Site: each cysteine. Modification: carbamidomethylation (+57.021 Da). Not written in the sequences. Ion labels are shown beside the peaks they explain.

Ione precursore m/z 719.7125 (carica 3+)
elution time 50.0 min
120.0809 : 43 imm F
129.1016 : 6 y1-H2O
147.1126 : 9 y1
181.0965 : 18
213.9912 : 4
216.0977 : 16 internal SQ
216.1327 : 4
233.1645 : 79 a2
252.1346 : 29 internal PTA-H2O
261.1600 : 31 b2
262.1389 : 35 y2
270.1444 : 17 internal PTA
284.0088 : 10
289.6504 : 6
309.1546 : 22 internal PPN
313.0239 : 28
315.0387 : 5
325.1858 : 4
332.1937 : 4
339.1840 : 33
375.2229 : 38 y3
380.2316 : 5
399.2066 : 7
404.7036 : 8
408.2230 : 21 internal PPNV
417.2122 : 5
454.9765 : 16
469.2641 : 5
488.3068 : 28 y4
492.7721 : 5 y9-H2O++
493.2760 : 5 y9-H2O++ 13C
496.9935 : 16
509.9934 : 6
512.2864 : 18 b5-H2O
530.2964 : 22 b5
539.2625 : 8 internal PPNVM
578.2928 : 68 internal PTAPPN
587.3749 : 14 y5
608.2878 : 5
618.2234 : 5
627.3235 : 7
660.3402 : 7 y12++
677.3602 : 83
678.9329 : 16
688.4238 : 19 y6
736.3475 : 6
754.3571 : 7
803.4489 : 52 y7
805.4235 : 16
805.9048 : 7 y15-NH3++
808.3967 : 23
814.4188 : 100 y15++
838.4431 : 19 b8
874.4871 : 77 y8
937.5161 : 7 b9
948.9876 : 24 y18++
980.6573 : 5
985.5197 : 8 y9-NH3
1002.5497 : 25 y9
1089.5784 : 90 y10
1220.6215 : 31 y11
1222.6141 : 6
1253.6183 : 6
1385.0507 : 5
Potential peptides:
  FLPTAPPNVMSQADTVILDK	99%
Mods: none; Chemical formula: C97H157N23O30S; Calculated mass: 2156.1187 Da; Mass error: -1.4 ppm; Share of listed intensity explained: 72%; From protein: Coiled-coil domain-containing protein 110 (CCDC110, Q8TBZ0); Position in protein: 203-222; Taxon: Homo sapiens; Precursor neutral mass: 2156.116 Da

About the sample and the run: The sample under study is from Homo sapiens. Digestion of the proteins employed trypsin. Fragmentation: HCD.